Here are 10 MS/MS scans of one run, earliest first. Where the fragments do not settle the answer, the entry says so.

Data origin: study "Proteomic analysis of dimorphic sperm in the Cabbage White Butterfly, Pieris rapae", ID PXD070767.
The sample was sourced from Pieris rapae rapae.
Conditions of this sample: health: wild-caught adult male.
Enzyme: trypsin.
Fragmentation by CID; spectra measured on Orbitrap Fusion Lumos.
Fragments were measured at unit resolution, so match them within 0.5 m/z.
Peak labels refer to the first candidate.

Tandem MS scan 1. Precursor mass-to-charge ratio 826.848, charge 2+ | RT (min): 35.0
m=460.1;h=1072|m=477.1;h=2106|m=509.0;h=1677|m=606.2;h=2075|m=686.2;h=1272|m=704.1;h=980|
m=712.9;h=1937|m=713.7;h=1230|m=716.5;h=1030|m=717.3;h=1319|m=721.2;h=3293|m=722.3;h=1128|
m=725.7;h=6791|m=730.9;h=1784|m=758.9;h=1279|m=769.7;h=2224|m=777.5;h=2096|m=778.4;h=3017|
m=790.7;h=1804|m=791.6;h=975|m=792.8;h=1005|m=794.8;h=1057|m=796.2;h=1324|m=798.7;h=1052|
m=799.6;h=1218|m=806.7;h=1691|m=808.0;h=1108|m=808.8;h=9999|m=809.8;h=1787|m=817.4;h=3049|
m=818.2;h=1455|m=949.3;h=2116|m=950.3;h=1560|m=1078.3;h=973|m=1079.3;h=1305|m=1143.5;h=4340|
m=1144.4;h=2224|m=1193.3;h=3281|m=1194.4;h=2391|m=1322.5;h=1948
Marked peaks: 477.1: y4 | 606.2: y5 +E | 721.2: y6 +D | 949.3: y8 +DL | 1078.3: y9 +E | 1193.3: y10 +N[+0.9840] | 1322.5: y11 +E | 725.7: y12^2 +Q | 460.1: b4 | 704.1: b6 +N[+0.9840]E | 686.2: b6-H2O | 722.3: y6+i | 950.3: y8+i | 1194.4: y10+i
Peptide: TTQEN[+0.9840]EDLDESTNR (confidence 0.85)

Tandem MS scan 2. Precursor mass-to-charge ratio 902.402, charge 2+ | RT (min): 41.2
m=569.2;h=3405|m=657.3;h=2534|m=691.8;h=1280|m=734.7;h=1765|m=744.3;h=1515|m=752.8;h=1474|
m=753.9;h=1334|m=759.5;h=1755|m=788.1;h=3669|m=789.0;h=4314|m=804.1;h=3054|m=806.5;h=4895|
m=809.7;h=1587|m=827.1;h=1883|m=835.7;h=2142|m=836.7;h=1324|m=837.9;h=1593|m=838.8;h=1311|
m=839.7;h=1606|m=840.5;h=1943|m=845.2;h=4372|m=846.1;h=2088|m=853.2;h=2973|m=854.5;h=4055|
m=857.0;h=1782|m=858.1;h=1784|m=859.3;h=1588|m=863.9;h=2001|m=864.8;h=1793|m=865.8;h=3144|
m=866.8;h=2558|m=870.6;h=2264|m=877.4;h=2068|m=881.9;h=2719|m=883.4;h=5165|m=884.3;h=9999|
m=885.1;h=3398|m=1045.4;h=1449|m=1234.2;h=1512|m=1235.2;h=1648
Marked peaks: 657.3: y7 | 744.3: y8 +S | 752.8: y16^2 | 837.9: y18^2 +AV | 845.2: b8 | 846.1: b8+i
Peptide: EAVVEDDSAGSSPN[+0.9840]AAAGR (confidence 0.40)

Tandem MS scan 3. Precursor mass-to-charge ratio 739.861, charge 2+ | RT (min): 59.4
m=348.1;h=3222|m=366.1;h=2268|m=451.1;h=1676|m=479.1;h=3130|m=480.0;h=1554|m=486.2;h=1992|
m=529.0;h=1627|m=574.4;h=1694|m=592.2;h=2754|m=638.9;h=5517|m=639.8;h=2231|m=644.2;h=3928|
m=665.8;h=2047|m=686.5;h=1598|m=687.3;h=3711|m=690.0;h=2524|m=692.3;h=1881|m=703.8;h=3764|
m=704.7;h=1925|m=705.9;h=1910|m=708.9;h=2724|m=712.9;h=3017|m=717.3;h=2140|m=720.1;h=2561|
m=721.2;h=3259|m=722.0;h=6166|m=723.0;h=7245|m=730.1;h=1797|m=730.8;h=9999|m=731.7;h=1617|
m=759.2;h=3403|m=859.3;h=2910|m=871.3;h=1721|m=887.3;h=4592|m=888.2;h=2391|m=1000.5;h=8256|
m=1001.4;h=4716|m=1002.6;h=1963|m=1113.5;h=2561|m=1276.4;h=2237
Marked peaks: 644.2: y5 | 759.2: y6 +N[+0.9840] | 887.3: y7 +Q | 1000.5: y8 +I | 1113.5: y9 +I | 1276.4: y10 +Y | 638.9: y10^2 | 366.1: b3 +TTY | 479.1: b4 +I | 592.2: b5 +I | 720.1: b6 +Q | 348.1: b3-H2O | 574.4: b5-H2O | 451.1: a4 | 692.3: a6 | 730.8: parent-H2O^2 | 888.2: y7+i | 1001.4: y8+i
Peptide: TTYIIQN[+0.9840]GNYYK (confidence 0.95)

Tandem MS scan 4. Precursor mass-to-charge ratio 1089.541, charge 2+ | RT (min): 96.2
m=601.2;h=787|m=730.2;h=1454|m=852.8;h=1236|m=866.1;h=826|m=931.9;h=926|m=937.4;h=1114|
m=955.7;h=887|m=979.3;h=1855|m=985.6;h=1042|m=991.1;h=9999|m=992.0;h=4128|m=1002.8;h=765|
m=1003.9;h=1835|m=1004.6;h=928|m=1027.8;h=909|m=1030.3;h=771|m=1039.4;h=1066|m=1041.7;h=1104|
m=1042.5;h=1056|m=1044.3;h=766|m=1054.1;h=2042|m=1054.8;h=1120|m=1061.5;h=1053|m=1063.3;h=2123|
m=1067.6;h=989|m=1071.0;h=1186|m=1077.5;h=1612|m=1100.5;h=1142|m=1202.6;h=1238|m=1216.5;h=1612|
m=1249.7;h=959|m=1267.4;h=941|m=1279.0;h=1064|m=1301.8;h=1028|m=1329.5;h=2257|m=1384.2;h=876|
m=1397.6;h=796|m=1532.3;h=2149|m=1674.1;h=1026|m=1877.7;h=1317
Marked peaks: 730.2: y7 | 1100.5: y11 | 866.1: y17^2 | 1003.9: y19^2 +FE | 1077.5: b10
Peptide: GLFEGPTFIDSALVEQGDPGK with an M+1 precursor (confidence 0.85)

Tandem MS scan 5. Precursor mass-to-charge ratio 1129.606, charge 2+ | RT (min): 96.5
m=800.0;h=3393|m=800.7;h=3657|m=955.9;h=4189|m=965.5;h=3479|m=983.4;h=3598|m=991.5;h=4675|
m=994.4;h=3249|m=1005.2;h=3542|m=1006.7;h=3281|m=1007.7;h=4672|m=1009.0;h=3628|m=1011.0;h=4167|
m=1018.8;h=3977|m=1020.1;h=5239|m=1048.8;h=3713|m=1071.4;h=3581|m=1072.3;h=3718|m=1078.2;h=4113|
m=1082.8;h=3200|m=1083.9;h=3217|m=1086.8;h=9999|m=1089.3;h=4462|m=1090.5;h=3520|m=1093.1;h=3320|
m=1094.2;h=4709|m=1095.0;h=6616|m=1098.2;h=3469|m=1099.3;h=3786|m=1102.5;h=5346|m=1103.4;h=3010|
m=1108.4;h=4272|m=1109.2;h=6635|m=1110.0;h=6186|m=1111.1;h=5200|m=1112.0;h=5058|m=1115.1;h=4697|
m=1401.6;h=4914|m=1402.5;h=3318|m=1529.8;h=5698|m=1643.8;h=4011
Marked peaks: 1401.6: y15 | 1529.8: y16 +Q | 1402.5: y15+i
Peptide: SGGEAGGVIQGTASEATLVALLGAK with an M+1 precursor (confidence 0.45)

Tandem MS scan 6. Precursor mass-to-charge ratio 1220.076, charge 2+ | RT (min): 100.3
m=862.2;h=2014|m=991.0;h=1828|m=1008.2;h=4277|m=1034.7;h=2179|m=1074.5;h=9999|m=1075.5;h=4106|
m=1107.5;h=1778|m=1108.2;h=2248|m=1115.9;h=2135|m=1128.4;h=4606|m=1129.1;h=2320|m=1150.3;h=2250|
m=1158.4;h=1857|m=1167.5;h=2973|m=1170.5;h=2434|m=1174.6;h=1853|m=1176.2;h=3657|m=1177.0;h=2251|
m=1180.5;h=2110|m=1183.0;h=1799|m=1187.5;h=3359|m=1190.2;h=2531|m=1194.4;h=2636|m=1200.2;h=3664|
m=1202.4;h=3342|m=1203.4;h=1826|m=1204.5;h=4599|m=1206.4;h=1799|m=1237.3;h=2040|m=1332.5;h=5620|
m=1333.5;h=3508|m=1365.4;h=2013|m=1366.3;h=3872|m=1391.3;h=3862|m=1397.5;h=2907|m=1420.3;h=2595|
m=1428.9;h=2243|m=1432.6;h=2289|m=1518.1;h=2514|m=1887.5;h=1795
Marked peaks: 1074.5: y9 | 1332.5: y11 +EE | 1008.2: b8 | 1107.5: b9 +V | 1365.4: b11 +EE | 1075.5: y9+i | 1333.5: y11+i
Peptide: [+57.0215]-TGDYWNDVVEEPVNTDLFLR (confidence 0.40)

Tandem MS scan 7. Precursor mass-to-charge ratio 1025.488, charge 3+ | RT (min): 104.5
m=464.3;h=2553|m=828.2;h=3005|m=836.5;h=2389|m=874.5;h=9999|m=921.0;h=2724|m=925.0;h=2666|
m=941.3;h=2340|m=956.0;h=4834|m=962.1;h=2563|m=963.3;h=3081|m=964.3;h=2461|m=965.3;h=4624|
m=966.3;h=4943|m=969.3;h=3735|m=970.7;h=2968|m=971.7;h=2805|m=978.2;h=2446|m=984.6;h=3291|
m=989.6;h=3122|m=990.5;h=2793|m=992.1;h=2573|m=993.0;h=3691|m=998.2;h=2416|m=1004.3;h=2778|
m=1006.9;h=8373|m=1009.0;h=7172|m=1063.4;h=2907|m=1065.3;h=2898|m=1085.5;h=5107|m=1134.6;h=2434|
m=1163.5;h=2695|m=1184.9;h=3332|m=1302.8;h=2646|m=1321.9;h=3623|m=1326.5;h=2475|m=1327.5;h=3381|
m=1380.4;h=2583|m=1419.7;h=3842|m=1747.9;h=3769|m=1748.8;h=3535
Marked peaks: 1747.9: y15 | 874.5: y15^2 | 956.0: y16^2 +Y | 1163.5: b11 | 1326.5: b12 +Y | 992.1: b18^2 | 1134.6: b20^2 +WV | 1184.9: b21^2 +T | 1321.9: b23^2 +SW | 1748.8: y15+i
Peptide: THAVDLPNIAMYPPFEDAWVTSWGAER with an M+1 precursor (confidence 0.90)

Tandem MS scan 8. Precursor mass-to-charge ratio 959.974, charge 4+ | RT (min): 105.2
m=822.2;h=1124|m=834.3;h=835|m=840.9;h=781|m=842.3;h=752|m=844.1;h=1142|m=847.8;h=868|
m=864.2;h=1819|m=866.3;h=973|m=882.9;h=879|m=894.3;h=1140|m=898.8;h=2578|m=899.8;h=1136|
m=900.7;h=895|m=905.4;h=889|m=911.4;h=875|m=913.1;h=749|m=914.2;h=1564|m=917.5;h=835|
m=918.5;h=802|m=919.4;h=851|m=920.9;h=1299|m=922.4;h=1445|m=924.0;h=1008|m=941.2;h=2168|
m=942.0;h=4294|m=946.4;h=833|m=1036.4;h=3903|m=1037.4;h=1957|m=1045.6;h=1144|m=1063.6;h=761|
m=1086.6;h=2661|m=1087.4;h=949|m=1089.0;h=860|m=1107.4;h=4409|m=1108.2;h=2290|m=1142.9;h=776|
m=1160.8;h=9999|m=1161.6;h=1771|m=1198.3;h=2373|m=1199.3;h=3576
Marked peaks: 1086.6: y20^2 | 1142.9: y21^2 +L | 1107.4: y31^3 | 1160.8: y32^3 +C[+57.0215] | 1036.4: y19^2 or y28^3
Peptide: GWLC[+57.0215]GGVIVHPLYVLTSAAC[+57.0215]VEDADHFYIVSGTTK with an M+1 precursor (confidence 0.75)

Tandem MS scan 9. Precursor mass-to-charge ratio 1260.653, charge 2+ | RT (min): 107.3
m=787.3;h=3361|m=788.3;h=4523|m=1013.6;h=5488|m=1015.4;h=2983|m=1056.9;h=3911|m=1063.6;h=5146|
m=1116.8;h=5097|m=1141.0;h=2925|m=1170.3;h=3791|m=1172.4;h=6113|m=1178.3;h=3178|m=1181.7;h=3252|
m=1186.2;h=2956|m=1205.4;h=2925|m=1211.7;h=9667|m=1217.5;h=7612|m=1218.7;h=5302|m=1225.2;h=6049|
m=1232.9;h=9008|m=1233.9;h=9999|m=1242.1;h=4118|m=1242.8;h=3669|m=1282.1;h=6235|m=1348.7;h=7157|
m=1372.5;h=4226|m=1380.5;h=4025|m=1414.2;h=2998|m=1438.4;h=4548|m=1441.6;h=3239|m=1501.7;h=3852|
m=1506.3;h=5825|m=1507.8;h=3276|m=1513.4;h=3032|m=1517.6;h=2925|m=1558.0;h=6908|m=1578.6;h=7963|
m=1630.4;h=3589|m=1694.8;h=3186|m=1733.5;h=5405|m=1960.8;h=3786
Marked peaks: no ion series assigned
Peptide: no peptide assigned

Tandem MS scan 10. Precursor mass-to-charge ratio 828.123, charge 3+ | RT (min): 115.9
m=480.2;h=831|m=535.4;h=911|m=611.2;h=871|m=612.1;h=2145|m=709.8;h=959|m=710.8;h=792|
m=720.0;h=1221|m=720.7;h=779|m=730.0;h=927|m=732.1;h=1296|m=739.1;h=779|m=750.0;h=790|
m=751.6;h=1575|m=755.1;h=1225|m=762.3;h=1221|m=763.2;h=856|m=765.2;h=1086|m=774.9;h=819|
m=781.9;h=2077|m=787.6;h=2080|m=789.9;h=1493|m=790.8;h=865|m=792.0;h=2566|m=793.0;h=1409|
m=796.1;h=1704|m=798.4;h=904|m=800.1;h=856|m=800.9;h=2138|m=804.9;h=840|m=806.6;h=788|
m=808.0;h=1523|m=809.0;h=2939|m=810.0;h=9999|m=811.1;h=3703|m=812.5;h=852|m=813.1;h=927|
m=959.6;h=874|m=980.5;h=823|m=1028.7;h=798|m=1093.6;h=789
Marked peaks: 959.6: y9 | 751.6: y14^2 | 1028.7: y20^2 | 980.5: b11 | 1093.6: b12 +I | 762.3: b16^2
Peptide: GAALLLEAAVAIADDQPTPISVAFK with an M+1 precursor (confidence 0.35)